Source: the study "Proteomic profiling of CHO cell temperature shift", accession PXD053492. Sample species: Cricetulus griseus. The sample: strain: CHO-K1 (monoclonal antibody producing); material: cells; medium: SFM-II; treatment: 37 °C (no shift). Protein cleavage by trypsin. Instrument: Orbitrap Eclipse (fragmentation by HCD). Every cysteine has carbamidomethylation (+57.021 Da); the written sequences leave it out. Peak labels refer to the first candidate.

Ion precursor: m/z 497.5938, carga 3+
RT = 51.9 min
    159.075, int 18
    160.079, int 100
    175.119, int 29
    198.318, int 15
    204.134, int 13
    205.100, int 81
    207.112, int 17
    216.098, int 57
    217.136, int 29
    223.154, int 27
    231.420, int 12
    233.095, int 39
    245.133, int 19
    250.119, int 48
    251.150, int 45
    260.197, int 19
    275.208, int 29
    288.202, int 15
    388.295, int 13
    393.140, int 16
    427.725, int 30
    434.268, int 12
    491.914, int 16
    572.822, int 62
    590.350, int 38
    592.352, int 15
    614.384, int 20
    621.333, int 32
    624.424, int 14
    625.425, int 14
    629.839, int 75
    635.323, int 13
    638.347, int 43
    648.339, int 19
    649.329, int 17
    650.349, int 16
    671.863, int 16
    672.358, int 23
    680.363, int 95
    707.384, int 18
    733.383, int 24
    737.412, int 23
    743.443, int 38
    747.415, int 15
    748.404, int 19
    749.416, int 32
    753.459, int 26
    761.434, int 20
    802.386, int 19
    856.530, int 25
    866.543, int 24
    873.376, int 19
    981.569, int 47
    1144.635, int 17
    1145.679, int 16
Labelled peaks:
a2	205.100
b2	233.095
y2	275.208
y3	388.295
internal-NYD	393.140
p-NH3+++	491.914
y9++	572.822
y10-NH3++	621.333
y5	624.424
y10++	629.839
y11-NH3++	671.863
y11++	680.363
y6	753.459
y7	866.543
y8	981.569
y9	1144.635
Proposed sequence: MTNYDIEHVIKK (high)
Modifications: none
Elemental formula: C66H107N17O20S
Precursor mass error: -0.2 ppm
Bonds covered: 9 of 11
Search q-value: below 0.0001
Observed mass: 1489.760 Da
Residues whose order the peaks leave open: H8-V9